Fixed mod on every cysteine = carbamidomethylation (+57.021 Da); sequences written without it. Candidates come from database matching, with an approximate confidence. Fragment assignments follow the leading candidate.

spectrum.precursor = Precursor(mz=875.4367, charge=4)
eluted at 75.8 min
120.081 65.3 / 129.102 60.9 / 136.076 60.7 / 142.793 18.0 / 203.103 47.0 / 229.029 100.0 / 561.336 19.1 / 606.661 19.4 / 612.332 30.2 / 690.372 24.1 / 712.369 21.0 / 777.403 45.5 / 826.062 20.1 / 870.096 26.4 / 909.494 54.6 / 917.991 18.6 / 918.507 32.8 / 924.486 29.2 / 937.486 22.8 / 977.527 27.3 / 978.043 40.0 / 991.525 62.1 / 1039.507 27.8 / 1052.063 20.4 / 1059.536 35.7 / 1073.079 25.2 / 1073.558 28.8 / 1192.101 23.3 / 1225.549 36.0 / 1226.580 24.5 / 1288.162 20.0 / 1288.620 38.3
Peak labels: 561.336 is y5; 690.372 is y6; 777.403 is y7; 924.486 is y8; 1039.507 is y9; 1225.549 is y11; 917.991 is b16 2+; 612.332 is b16 3+; 991.525 is b17 2+; 1073.079 is b18 2+; 909.494 is b16-NH3 2+; 120.081 is Imm-F; 136.076 is Imm-Y
Potential peptides:
1) KRALSSQHQARIEIESFYEGEDFSETLTRA | good
Mods: none | Theoretical neutral mass: 3497.7175 Da | Mass error: +0.0 ppm | Source protein: Endoplasmic reticulum chaperone BiP (HSPA5, P11021) | Observed mass: 3497.718 Da | Order taken from the database: K1-S16, G20-E21, T26-A30

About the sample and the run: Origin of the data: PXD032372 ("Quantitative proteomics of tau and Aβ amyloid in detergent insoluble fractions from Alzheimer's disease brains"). The specimen is from Homo sapiens. Experimental condition: material: frontal cortex; clinical group: Alzheimer's disease. The protein sample was treated with Lys-N for digestion. Instrument and fragmentation method: Orbitrap Eclipse, HCD.